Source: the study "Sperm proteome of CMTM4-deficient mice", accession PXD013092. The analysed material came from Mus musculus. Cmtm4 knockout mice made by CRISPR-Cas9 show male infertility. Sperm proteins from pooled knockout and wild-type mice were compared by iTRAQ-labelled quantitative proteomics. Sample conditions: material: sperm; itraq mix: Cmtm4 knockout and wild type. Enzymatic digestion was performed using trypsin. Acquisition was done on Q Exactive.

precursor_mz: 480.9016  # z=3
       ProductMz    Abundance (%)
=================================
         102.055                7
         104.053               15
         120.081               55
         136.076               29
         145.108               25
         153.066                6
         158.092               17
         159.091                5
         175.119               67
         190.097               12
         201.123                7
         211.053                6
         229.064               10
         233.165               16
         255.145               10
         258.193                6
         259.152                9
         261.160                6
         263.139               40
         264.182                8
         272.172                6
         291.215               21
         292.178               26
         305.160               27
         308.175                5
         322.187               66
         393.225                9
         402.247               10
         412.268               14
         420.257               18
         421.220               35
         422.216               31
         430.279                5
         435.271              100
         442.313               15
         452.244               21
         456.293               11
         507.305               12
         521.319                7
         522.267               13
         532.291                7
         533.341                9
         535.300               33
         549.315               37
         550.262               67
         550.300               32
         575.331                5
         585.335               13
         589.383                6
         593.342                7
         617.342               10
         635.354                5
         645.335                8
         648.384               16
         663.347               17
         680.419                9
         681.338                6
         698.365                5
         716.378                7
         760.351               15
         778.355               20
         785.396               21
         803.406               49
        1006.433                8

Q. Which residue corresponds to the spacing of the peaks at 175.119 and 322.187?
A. The step is 147.068; phenylalanine (F) has residue mass 147.068 and matches it.

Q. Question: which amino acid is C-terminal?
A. R, that is, arginine.

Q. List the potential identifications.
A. [+144.1021]-FEELN[-17.0265]MDLFR
How sure: strong, 90%

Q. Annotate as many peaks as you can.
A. 435.27 y3, 550.26 b3, 175.12 y1, 322.19 y2, 120.08 imm(F), 421.22 b2, 550.30 y4, 305.16 y2-NH3, 292.18 b1, 145.11 whole tag, 778.36 y6, 158.09 y1-NH3, 663.35 b4, 233.17 internal LF-CO, 104.05 imm(M), 522.27 a3, 229.06 internal N[-17.0265]M, 393.23 a2, 264.18 a1, 1006.43 b7, 645.34 b4-H2O, 532.29 y4-H2O, 102.06 imm(E), 261.16 internal LF, 681.34 y5, 635.35 a4

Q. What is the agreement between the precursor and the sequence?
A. Theoretical m/z 480.9032; mass error -3.3 ppm.

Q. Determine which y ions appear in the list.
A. y1, y2, y3, y4, y5 and y6.